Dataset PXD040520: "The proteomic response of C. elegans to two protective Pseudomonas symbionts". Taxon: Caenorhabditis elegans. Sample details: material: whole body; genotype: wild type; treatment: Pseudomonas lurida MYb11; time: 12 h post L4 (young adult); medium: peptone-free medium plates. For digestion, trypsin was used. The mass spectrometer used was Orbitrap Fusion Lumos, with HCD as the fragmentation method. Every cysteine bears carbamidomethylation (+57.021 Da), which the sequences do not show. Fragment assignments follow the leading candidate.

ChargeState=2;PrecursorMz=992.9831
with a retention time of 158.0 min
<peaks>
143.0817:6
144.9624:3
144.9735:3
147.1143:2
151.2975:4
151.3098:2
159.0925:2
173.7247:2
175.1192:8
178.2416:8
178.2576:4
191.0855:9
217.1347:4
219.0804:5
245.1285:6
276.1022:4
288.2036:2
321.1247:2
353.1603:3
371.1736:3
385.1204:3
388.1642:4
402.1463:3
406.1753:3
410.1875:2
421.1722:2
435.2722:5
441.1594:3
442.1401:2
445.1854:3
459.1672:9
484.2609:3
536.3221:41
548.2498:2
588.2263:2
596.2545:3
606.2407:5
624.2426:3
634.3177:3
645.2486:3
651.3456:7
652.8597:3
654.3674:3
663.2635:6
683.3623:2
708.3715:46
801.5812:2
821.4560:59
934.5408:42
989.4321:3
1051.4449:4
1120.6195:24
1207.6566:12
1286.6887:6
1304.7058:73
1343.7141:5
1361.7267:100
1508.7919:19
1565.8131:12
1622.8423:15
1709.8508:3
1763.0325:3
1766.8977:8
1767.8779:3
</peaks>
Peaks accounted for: 175.1192 is y1 +R, 288.2036 is y2 +I, 435.2722 is y3 +F, 536.3221 is y4 +T, 651.3456 is y5 +D, 708.3715 is y6 +G, 821.4560 is y7 +L, 934.5408 is y8 +I, 1120.6195 is y9 +W, 1207.6566 is y10 +S, 1304.7058 is y11 +P, 652.8597 is y11(2+), 1361.7267 is y12 +G, 1508.7919 is y13 +F, 1565.8131 is y14 +G, 1622.8423 is y15 +G, 1709.8508 is y16 +S, 1766.8977 is y17 +G, 219.0804 is b2 +SM, 276.1022 is b3 +G, 624.2426 is b7, 1051.4449 is b11, 634.3177 is y5-17, 1286.6887 is y11-18, 1343.7141 is y12-18, 402.1463 is b5-18, 459.1672 is b6-18, 606.2407 is b7-18, 663.2635 is b8-18, 191.0855 is a2, 596.2545 is a7, 353.1603 is int PSW-18, 371.1736 is int PSW, 421.1722 is int GDTF, 484.2609 is int PSWI, 654.3674 is int PSWILG, 159.0925 is imm. W
Proposed peptide: SMGSGGFGPSWILGDTFIR
Conf.: very high, 99%
Chemical formula: C90H133N23O26S
Calculated monoisotopic mass: 1983.9513 Da
Share of listed intensity explained: 87%
Protein: Aspartic protease 1 (asp-1, G5EEI4)
Position in protein: 355-373
Organism: Caenorhabditis elegans